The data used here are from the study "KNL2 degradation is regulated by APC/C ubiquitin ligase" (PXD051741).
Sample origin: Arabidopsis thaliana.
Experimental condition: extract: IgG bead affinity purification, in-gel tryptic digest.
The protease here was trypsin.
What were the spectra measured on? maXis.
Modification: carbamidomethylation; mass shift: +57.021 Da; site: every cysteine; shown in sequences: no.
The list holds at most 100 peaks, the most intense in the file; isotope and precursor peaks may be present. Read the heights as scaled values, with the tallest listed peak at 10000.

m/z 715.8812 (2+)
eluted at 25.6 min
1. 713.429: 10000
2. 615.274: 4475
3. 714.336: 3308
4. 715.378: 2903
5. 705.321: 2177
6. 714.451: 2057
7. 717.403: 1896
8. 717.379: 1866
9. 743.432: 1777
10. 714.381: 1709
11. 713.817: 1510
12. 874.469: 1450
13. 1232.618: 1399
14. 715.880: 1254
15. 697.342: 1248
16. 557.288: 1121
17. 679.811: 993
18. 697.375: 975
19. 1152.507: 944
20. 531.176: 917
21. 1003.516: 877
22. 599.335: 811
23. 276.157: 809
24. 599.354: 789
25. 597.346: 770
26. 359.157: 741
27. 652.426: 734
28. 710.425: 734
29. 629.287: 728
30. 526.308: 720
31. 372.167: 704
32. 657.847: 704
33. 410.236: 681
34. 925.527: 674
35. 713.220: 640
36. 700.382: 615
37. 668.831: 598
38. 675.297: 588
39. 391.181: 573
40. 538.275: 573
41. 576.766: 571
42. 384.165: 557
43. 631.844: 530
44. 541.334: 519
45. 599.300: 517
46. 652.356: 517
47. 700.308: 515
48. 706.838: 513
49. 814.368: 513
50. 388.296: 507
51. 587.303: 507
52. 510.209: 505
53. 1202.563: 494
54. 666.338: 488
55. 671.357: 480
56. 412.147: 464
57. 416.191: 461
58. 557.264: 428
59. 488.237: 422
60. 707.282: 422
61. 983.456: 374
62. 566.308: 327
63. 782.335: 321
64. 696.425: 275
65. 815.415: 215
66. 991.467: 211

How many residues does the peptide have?
Its length is 12 residues.

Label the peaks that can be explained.
388.296 y3, 743.432 y6, 874.469 y7, 1003.516 y8, 1232.618 y10, 666.338 y11++, 557.288 b5, 410.236 b4-H2O, 715.880 prec++

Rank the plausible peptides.
VVTQEMPEELKK
Estimated confidence: 99%